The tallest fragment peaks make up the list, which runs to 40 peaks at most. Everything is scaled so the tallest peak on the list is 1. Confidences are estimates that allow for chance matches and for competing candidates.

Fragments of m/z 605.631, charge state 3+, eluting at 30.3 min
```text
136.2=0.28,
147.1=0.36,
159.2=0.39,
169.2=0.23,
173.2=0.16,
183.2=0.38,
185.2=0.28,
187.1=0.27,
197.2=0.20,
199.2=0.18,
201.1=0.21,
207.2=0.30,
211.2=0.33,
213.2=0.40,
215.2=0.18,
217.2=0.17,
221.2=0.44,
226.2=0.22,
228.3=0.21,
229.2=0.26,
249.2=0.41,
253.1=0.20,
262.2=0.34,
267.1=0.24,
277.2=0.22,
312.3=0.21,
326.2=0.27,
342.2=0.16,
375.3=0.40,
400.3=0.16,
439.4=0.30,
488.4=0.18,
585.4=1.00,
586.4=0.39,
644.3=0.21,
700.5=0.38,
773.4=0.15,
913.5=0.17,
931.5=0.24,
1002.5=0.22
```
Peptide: TFEHEETGAIDPLLDK
Estimated confidence: 99%
PTMs: none | Chemical formula: C80H123N19O29 | Intensity explained: 40% | Bond coverage: 11 of 15 | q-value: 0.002 | Source protein: Larval-specific very high density lipoprotein precursor (726182, A0A7M6UWP8) | Taxon: Apis mellifera | Order taken from the database: T1-F2, E3-E5, T7-G8
Peak assignments:
147.1,y1
262.2,y2
375.3,y3
488.4,y4
585.4,y5
700.5,y6
249.2,b2
644.3,b5
773.4,b6
931.5,b8
1002.5,b9
913.5,b8-H2O
221.2,a2

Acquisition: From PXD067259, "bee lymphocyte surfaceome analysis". Material from Apis mellifera was analysed. Experimental condition: material: hemocytes; extract: cell-surface tryptic shaving peptides. Proteins were subjected to digestion with trypsin. MS/MS on Orbitrap Exploris 240, fragmentation by HCD. Fragment m/z values are accurate only to about 0.5.